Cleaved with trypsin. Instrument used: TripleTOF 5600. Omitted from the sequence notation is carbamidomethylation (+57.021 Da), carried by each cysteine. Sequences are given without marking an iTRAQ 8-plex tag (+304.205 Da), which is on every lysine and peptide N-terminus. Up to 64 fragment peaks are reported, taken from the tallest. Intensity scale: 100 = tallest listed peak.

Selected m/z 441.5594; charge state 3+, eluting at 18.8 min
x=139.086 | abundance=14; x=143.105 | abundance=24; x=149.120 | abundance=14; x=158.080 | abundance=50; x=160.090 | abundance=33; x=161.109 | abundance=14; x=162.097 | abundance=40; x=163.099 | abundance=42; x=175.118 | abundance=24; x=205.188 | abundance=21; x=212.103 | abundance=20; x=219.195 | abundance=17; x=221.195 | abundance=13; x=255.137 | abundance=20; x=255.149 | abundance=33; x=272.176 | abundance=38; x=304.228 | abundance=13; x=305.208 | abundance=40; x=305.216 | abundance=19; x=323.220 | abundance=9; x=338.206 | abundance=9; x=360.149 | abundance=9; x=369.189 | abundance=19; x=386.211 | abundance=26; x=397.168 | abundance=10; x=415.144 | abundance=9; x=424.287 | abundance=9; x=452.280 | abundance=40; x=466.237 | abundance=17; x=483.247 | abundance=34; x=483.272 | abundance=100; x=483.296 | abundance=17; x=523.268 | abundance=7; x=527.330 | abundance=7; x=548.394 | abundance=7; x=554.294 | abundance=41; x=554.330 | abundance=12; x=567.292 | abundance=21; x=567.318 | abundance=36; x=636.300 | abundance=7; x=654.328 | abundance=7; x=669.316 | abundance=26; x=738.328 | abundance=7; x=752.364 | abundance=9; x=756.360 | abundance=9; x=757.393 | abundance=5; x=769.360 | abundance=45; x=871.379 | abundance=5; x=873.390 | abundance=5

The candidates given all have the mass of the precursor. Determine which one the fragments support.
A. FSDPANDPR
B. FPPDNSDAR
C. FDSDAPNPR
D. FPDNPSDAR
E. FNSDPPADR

FDSDAPNPR, listed as C. b and y ions with a match: 5 for A, 3 for B, 11 for C, 3 for D and 3 for E.

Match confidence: firm
Explained peaks: 175.118 y1; 272.176 y2; 386.211 y3; 483.272 y4; 554.294 y5; 756.360 y7; 871.379 y8; 452.280 b1; 567.318 b2; 654.328 b3; 769.360 b4; 255.149 y2-NH3; 369.189 y3-NH3; 466.237 y4-NH3; 424.287 a1; 212.103 PN internal